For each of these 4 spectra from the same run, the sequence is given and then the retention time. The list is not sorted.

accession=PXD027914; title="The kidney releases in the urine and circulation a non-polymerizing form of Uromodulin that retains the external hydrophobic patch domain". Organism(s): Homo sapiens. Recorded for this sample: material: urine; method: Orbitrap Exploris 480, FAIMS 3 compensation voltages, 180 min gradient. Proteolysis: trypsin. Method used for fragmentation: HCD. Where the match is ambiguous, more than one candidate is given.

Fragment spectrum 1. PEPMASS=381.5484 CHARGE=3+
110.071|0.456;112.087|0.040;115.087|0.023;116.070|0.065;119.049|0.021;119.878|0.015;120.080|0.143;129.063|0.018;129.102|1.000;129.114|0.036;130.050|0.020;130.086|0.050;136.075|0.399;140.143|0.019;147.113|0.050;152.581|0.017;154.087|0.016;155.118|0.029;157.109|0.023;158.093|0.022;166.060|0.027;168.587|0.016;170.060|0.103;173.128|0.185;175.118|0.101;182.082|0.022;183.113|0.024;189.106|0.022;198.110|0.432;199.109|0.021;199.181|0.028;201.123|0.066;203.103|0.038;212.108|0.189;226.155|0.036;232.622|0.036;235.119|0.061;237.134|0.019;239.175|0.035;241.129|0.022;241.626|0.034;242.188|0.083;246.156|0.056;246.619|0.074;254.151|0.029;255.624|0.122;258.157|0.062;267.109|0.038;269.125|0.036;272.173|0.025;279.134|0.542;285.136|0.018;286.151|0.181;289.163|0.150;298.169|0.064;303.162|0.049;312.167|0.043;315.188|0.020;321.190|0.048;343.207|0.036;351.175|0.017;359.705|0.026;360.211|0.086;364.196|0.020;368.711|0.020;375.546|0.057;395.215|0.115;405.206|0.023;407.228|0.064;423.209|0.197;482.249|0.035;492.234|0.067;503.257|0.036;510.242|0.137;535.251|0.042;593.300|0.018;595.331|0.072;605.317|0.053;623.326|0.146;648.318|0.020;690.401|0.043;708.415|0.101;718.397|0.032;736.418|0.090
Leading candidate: REHSLIKPY 0.99
Ion assignments:
m/z 279.13: y2+
m/z 110.07: imm H
m/z 136.08: imm Y
m/z 423.21: b3+
m/z 212.11: b3++
m/z 173.13: SL-CO internal
m/z 286.15: b2+
m/z 623.33: b5+
m/z 510.24: b4+
m/z 255.62: b4++
m/z 395.22: a3+
m/z 708.42: a6+
m/z 736.42: b6+
m/z 242.19: IK internal
m/z 246.62: b4-H2O++
m/z 595.33: a5+
m/z 492.23: b4-H2O+
m/z 201.12: SL internal
m/z 407.23: y3+
m/z 258.16: a2+
m/z 375.55: precursor-H2O+++
m/z 605.32: b5-H2O+
m/z 303.16: b5-H2O++
m/z 312.17: b5++
m/z 112.09: imm R-NH3
m/z 203.10: b3-H2O++
m/z 267.11: EH internal
m/z 129.11: a1+
m/z 226.16: KP internal
m/z 269.13: b2-NH3+
m/z 482.25: a4+
m/z 718.40: b6-H2O+
m/z 359.71: b6-H2O++
m/z 183.11: SL-H2O internal
m/z 182.08: y1+
m/z 368.71: b6++
Elution time: 17.5 minutes

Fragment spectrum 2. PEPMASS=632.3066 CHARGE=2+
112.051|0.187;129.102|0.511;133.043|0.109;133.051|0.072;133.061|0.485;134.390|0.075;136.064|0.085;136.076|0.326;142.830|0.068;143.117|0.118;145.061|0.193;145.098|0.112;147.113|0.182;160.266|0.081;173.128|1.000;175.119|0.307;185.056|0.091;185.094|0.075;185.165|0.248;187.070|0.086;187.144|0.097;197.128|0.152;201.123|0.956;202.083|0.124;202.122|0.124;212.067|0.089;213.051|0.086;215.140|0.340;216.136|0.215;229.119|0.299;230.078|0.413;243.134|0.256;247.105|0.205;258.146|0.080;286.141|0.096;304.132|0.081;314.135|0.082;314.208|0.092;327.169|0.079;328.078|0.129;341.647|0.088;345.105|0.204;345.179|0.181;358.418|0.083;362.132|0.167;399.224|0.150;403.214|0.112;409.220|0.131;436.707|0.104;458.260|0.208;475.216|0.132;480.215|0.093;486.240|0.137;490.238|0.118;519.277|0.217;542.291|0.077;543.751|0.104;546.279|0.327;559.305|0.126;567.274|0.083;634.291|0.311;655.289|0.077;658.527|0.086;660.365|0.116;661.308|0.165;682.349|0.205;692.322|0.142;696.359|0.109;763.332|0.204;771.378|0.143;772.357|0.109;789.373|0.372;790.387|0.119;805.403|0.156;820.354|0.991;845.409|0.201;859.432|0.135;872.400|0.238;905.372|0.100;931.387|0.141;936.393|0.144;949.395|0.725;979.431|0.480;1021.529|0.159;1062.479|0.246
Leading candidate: SKELTTEIDNN 0.99
Ion assignments:
m/z 133.06: y1+
m/z 230.08: y2-NH3+
m/z 216.14: b2+
m/z 458.26: b4+
m/z 247.11: y2+
m/z 345.11: y3-NH3+
m/z 345.18: b3+
m/z 362.13: y3+
m/z 475.22: y4+
m/z 559.31: b5+
m/z 660.37: b6+
m/z 327.17: b3-H2O+
m/z 542.29: b5-NH3+
Elution time: 24.6 minutes

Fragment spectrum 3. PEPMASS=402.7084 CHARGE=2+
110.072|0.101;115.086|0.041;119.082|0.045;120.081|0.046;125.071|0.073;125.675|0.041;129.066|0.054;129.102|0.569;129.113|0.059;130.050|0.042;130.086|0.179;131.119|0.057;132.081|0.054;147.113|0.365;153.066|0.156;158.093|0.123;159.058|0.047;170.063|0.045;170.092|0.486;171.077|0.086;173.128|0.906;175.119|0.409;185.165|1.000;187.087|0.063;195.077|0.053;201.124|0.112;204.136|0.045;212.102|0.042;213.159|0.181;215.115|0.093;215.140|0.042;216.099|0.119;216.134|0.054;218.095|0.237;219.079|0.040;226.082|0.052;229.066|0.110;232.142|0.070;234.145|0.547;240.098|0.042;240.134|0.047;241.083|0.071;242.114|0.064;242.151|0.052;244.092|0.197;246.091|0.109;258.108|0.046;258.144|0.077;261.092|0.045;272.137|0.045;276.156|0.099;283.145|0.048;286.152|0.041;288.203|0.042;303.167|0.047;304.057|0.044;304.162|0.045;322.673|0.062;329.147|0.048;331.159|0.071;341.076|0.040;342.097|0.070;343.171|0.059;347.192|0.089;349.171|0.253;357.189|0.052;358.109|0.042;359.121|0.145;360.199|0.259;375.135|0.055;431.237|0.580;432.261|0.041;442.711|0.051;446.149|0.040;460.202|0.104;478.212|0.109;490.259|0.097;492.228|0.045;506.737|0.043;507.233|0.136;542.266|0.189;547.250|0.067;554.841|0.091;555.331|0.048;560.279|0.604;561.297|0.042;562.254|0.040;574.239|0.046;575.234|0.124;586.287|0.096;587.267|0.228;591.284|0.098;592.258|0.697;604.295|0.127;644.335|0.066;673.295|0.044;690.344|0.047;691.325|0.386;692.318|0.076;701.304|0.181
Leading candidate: LVNEDSK 0.99
Ion assignments:
m/z 185.17: a2+
m/z 592.26: y5+
m/z 129.10: y1-H2O+
m/z 234.15: y2+
m/z 691.33: y6+
m/z 147.11: y1+
m/z 349.17: y3+
m/z 213.16: b2+
m/z 130.09: y1-NH3+
m/z 359.12: NED internal
m/z 575.23: y5-NH3+
m/z 478.21: y4+
m/z 460.20: y4-H2O+
m/z 331.16: y3-H2O+
m/z 216.13: y2-H2O+
m/z 574.24: y5-H2O+
m/z 446.15: NEDS internal
Elution time: 3.1 minutes

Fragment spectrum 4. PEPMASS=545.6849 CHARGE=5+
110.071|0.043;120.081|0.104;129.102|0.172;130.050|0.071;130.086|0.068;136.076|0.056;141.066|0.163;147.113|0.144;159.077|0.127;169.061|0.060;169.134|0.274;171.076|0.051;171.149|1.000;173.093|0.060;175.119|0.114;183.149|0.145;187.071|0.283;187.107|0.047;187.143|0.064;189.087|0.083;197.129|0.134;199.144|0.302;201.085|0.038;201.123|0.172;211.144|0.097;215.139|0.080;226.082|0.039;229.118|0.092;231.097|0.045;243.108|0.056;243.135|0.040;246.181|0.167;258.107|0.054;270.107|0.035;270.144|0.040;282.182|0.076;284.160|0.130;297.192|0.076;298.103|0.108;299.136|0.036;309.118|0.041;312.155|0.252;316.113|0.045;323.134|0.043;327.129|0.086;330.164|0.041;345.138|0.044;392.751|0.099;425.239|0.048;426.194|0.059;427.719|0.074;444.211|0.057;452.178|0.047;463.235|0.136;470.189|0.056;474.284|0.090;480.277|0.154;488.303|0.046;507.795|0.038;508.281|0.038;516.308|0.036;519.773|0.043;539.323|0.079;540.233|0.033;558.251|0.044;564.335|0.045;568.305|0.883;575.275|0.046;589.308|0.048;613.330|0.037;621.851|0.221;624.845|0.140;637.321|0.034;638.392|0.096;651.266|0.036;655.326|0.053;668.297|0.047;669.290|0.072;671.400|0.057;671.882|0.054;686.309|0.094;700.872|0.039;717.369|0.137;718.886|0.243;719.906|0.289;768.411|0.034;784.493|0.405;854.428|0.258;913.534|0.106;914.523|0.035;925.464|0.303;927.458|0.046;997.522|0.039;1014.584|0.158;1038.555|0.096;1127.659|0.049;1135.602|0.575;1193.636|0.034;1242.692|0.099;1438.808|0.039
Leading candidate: ADGTVNQIEGEATPVN(+0.98)LTEPAKLEVK 0.99
Ion assignments:
m/z 784.49: y7+
m/z 719.91: y13++
m/z 187.07: b2+
m/z 312.16: PVN(+0.98) internal
m/z 621.85: y11++
m/z 129.10: y1-H2O+
m/z 246.18: y2+
m/z 1014.58: y9+
m/z 480.28: y13+++
m/z 147.11: y1+
m/z 159.08: a2+
m/z 298.10: EGE-H2O internal
m/z 913.53: y8+
m/z 392.75: y7++
m/z 1242.69: y11+
m/z 686.31: b7+
m/z 327.13: b4-H2O+
m/z 297.19: PAK internal
m/z 669.29: b7-NH3+
m/z 130.09: y1-NH3+
m/z 169.06: b2-H2O+
m/z 426.19: b5-H2O+
m/z 444.21: b5+
m/z 258.11: GEA internal
m/z 655.33: PVN(+0.98)LTE internal
m/z 1127.66: y10+
m/z 425.24: PVN(+0.98)L internal
m/z 668.30: b7-H2O+
m/z 488.30: y4+
m/z 564.34: y10++
m/z 316.11: EGE internal
m/z 345.14: b4+
m/z 558.25: b6+
m/z 330.16: N(+0.98)LT internal
m/z 270.14: ATP internal
m/z 226.08: b3-H2O+
m/z 1438.81: y13+
m/z 507.80: y9++
m/z 613.33: y11-NH3++
m/z 540.23: b6-H2O+
Elution time: 89.0 minutes